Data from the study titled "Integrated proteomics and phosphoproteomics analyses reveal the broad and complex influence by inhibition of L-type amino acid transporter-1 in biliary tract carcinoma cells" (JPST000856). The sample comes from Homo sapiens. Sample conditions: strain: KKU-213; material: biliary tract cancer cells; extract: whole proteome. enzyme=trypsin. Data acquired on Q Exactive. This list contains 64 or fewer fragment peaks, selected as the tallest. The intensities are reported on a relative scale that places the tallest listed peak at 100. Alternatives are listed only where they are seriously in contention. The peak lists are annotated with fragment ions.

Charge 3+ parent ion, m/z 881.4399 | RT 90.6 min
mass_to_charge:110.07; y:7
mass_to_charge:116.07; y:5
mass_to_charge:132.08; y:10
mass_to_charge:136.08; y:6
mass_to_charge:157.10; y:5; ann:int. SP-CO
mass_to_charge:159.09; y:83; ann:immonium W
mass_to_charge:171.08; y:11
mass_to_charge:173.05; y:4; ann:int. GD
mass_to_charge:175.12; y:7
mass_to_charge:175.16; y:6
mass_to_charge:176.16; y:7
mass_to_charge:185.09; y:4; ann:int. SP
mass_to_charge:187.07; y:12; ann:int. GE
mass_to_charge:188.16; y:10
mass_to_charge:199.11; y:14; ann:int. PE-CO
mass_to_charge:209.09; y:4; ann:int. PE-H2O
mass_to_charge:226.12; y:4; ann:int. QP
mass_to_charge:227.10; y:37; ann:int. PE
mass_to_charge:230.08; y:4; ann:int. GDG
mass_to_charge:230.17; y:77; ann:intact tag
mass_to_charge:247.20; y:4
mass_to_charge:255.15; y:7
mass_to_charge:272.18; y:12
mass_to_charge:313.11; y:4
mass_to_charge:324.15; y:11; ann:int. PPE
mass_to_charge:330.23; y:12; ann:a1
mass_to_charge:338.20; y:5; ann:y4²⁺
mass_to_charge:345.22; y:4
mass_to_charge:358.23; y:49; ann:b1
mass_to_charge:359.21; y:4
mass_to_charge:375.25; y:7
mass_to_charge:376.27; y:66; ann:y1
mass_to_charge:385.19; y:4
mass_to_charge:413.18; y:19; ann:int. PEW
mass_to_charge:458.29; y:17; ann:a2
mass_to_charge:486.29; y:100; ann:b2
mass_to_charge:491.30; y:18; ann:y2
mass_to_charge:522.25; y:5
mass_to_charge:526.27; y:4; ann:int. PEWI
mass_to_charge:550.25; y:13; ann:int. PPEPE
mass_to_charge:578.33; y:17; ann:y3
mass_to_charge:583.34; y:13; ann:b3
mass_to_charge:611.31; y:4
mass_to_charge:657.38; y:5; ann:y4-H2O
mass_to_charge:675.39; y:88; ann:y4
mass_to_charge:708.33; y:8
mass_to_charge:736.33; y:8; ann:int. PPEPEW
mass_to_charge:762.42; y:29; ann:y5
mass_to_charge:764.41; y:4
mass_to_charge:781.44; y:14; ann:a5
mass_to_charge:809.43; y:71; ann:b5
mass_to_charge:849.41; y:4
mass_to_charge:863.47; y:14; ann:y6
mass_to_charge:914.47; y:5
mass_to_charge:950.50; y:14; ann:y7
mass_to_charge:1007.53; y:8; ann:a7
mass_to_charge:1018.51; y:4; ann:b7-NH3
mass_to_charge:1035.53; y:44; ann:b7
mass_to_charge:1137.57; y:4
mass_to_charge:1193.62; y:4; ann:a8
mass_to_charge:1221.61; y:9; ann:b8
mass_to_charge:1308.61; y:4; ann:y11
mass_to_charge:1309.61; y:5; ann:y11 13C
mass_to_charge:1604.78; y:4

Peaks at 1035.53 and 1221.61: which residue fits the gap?
The match is tryptophan (W): gap 186.08, residue mass 186.08.

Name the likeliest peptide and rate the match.
(tmt)-QQPPEPEWIGDGESTSPSDK(tmt) [99%]